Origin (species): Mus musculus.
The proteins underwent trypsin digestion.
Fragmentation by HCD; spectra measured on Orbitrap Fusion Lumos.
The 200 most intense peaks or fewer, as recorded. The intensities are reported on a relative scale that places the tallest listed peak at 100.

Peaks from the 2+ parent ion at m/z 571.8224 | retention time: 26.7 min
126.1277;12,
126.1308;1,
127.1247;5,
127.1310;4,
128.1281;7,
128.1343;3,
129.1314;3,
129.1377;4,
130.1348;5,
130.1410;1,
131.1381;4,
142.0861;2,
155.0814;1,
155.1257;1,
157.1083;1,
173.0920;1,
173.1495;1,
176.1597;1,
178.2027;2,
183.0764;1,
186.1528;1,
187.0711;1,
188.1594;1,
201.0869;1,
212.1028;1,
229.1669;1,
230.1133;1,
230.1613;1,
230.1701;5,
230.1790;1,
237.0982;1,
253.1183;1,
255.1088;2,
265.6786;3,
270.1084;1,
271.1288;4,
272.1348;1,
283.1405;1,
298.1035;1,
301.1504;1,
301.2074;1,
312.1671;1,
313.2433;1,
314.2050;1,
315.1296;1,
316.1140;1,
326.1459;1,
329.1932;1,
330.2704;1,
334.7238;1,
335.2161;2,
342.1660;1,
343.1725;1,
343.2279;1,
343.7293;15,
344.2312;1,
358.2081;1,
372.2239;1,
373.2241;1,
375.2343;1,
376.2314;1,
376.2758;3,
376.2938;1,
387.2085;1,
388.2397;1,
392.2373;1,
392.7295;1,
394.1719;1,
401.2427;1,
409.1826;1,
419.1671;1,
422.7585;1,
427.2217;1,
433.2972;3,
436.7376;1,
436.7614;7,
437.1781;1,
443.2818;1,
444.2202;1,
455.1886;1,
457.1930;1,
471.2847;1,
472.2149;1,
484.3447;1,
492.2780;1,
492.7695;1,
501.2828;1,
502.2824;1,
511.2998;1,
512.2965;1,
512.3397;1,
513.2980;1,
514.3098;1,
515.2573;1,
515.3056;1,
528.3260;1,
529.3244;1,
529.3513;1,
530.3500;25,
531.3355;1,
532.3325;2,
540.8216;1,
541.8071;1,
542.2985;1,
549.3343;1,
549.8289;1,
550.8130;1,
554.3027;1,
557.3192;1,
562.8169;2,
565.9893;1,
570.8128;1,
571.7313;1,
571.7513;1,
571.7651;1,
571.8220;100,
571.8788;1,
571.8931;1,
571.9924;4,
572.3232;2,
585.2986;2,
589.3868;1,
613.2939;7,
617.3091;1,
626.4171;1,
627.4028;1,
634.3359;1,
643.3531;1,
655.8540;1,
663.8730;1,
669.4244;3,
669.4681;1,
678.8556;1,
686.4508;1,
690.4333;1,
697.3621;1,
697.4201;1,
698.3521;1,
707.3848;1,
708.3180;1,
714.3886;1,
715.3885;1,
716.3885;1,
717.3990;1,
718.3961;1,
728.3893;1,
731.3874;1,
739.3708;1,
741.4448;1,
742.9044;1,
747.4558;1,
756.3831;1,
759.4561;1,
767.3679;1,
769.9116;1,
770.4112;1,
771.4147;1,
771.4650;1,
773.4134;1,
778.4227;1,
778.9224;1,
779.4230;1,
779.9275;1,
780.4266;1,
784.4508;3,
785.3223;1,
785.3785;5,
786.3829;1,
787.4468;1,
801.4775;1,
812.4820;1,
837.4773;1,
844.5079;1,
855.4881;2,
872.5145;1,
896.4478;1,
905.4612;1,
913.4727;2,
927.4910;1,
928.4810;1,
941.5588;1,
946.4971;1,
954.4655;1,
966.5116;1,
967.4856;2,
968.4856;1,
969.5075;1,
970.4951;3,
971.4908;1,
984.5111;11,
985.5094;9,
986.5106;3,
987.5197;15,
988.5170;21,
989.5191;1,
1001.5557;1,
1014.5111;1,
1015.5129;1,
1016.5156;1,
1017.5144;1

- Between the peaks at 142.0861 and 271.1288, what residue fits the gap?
  The gap equals 129.0427 and corresponds to glutamate (E), which has a residue mass of 129.0426.

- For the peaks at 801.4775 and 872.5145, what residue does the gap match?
  The match is alanine (A): gap 71.0370, residue mass 71.0371.

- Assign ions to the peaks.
  126.1277  tag reporter
126.1308  tag reporter
127.1247  tag reporter
127.1310  tag reporter
128.1281  tag reporter
128.1343  tag reporter
129.1314  tag reporter
129.1377  tag reporter
130.1348  tag reporter
130.1410  tag reporter
131.1381  tag reporter
142.0861  b1
155.0814  int PG
173.0920  int EA-CO
183.0764  int EA-H2O
187.0711  int AD
201.0869  int EA
230.1701  intact tag
253.1183  b2-H2O
271.1288  b2
272.1348  int DR
298.1035  int EAD-H2O
316.1140  int EAD
335.2161  y4-NH3^2+
342.1660  b3
343.1725  int ADR
343.7293  y4^2+
344.2312  y4^2+ 13C
376.2758  y1
392.2373  y5-H2O^2+
392.7295  y5-NH3^2+
401.2427  y5^2+
433.2972  y2
436.7614  y6^2+
457.1930  b4
472.2149  int EADR
492.2780  y7-H2O^2+
492.7695  y7-NH3^2+
501.2828  y7^2+
512.3397  y3-H2O
530.3500  y3
562.8169  parent-H2O^2+
571.8220  parent^2+
585.2986  a5
613.2939  b5
669.4244  y4-NH3
686.4508  y4
739.3708  a7
767.3679  b7
784.4508  y5-NH3
801.4775  y5
855.4881  y6-NH3
872.5145  y6
1001.5557  y7

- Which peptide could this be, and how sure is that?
  (ac)-VEADRPGK(tmt) [firm]
Likely interfering peptide: (tmt)-ASNDRPPGTGGVK(tmt), 3+, precursor 571.99. Ions: b2 388.2397, b3 502.2824, y4 589.3868, b4 617.3091, y5 690.4333, y6 747.4558, b5 773.4134, y7 844.5079, y8 941.5588